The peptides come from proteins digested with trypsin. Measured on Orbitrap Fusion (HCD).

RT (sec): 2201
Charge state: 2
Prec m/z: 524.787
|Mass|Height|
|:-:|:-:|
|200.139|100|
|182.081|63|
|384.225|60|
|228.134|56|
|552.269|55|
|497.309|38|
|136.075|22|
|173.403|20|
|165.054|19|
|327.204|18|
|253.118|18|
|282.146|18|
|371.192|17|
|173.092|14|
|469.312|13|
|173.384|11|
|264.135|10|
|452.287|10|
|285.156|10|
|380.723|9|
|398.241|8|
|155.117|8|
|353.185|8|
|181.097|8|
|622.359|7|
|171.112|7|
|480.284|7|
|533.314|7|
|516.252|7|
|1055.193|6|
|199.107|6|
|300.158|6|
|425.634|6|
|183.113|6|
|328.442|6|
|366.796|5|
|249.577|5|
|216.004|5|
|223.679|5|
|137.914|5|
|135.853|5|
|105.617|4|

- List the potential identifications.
  NIVGIPTTAY, probability 99%

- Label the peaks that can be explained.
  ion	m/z
immonium Y	136.075
int GI	171.112
int TA	173.092
int PT-H2O	181.097
y1	182.081
int PT	199.107
a2	200.139
b2	228.134
y2	253.118
int PTT-H2O	282.146
int PTT	300.158
b3	327.204
int PTTA	371.192
b4	384.225
a5	469.312
b5-NH3	480.284
b5	497.309
y5	552.269

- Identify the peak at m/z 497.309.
  m/z 497.309 represents b5, namely the first 5 residues (NIVGI), charge 1+.

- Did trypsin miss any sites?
  Zero missed sites.